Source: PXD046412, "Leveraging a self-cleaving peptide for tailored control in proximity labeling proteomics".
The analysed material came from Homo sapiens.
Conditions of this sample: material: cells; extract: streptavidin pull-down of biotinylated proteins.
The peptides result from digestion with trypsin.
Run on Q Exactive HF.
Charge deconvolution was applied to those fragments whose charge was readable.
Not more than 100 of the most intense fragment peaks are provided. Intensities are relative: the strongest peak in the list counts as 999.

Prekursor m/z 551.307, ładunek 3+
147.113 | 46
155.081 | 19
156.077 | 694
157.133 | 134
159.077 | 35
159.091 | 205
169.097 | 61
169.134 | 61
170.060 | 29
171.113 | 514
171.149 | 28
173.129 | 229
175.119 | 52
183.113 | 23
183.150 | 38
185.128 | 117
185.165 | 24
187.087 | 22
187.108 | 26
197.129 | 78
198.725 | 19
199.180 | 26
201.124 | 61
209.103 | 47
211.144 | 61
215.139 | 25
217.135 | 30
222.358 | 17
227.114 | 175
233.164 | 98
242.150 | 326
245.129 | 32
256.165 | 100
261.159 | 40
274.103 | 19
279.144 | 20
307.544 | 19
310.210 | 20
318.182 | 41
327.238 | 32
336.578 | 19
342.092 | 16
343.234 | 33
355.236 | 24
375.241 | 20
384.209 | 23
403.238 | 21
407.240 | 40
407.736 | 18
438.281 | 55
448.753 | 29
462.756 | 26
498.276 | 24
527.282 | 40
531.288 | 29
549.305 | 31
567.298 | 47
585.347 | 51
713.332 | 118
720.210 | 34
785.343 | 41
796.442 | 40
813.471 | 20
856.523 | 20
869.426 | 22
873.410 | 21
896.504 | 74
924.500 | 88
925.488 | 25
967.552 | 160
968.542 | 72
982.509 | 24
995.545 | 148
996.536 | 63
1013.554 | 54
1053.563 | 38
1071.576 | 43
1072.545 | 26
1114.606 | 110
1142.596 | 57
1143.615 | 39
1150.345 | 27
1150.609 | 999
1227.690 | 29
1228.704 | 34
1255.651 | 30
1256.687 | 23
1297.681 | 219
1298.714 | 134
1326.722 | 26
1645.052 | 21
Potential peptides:
1) VAALFPALRPGGFQAH, very high
Elemental formula: C78H118N22O18; Monoisotopic mass: 1650.8994 Da; Matched intensity: 57%; Bonds covered: 10 of 15; Protein match: Sequestosome-1 (SQSTM1, Q13501); Position in protein: 51-66; Species: Homo sapiens; Measured neutral mass: 1650.899 Da; Cleavage: one end was not made by the enzyme; Order taken from the database: V1-A2, P10-Q14
Identified fragments: 155.081 = internal PG; 156.077 = y1; 157.133 = internal AL-CO; 169.097 = internal PA; 171.113 = b2; 185.128 = internal AL; 209.103 = y2-H2O; 217.135 = internal FP-CO; 227.114 = y2; 233.164 = internal LF-CO; 242.150 = b3; 245.129 = internal FP; 256.165 = internal AAL; 261.159 = internal LF; 327.238 = a4; 355.236 = b4; 438.281 = internal PALR; 527.282 = y10²⁺; 567.298 = y11-NH3²⁺; 713.332 = y7; 869.426 = y8; 982.509 = y9; 1053.563 = y10; 1150.609 = y11; 1297.681 = y12